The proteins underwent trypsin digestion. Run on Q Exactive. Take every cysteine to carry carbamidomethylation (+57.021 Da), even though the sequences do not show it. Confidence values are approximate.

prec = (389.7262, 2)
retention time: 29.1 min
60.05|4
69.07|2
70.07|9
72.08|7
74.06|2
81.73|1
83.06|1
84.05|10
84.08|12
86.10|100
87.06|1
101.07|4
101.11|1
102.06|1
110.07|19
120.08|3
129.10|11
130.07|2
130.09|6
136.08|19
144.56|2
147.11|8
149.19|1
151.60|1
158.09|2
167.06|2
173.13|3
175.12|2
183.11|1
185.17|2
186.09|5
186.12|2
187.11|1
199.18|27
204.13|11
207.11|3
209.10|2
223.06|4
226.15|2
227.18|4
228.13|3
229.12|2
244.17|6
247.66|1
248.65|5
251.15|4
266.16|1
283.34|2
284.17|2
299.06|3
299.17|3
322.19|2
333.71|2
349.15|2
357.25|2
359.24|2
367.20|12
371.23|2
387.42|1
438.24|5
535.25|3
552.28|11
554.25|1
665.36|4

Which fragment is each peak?
86.10 [imm. L/I], 199.18 [a2], 136.08 [imm. Y], 84.08 [imm. K-NH3], 367.20 [y3], 552.28 [y5], 129.10 [y1-H2O], 204.13 [y2], 147.11 [y1], 130.09 [y1-NH3], 186.09 [int. NA], 438.24 [y4], 227.18 [b2], 665.36 [y6], 535.25 [y5-NH3], 299.17 [int. LNA], 228.13 [int. LN], 158.09 [int. NA-CO], 349.15 [int. NAY], 186.12 [y2-H2O], 187.11 [y2-NH3], 87.06 [imm. N], 101.11 [imm. K]

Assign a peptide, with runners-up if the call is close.
  LLNAYGK (high)

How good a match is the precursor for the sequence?
Error in ppm: -0.8 (calculated m/z 389.7265).

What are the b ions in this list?
b2.

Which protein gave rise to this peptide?
Apolipoprotein A-II (apoa2, A0A8P4KSP4), residues 44 to 50.